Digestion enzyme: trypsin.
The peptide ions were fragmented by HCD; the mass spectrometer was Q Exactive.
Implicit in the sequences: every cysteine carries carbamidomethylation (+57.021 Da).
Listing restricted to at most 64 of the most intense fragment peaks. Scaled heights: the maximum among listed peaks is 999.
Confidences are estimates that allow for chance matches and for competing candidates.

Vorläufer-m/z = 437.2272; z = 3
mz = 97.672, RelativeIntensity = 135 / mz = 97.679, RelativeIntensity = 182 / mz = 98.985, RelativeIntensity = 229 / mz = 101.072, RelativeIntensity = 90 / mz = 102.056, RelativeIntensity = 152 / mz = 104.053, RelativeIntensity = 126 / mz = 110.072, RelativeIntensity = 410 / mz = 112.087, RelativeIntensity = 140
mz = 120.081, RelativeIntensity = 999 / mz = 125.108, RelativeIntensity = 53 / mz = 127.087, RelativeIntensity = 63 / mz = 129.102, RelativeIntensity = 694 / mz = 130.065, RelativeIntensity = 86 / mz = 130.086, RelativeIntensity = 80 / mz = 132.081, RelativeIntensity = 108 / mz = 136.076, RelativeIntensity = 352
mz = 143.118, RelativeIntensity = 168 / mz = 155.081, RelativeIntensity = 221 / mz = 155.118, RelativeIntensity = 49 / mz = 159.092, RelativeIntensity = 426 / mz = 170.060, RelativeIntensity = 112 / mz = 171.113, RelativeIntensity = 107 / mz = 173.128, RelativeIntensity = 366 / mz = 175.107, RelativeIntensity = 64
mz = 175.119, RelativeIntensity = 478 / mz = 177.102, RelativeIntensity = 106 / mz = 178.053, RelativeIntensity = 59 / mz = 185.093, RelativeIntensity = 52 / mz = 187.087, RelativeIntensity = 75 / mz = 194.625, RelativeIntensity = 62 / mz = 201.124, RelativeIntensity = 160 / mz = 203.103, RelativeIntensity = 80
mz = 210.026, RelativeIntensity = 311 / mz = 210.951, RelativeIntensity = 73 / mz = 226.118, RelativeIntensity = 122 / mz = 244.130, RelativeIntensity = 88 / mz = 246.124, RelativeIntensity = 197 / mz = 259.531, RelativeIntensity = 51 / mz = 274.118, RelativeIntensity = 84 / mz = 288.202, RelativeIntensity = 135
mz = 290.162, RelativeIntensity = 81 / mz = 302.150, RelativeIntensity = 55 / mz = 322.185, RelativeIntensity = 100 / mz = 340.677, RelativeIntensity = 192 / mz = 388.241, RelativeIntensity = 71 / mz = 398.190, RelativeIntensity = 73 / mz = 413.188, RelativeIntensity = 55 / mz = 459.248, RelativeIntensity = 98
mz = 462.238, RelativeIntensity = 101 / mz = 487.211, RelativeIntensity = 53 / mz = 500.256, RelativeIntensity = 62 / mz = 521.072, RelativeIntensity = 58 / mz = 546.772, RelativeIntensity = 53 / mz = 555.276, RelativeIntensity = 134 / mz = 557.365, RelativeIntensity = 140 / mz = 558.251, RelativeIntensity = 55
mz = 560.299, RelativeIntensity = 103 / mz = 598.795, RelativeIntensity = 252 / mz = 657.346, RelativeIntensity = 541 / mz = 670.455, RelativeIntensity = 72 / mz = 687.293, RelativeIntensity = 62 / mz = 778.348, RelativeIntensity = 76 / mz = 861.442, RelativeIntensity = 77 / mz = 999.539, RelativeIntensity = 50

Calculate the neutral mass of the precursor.
Subtract 1.00728 from the m/z and multiply the result by 3: 1308.660 Da.

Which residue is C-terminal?
R (arginine).

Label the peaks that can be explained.
175.119 -> y1; 388.241 -> y3; 194.625 -> y3++; 340.677 -> y5++; 398.190 -> y6++; 462.238 -> y7++; 555.276 -> y8++; 598.795 -> y9++; 201.124 -> b2; 500.256 -> y4-NH3; 778.348 -> y6-NH3; 173.128 -> a2; 102.056 -> imm E; 112.087 -> imm R-NH3; 136.076 -> imm Y; 159.092 -> imm W

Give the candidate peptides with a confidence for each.
LSWKDYEGRR
Match probability: 99%

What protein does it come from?
Large ribosomal subunit protein uL15/eL18 domain-containing protein (LtaPh_1600200, A0A640KE63, Leishmania tarentolae), residues 96 to 105.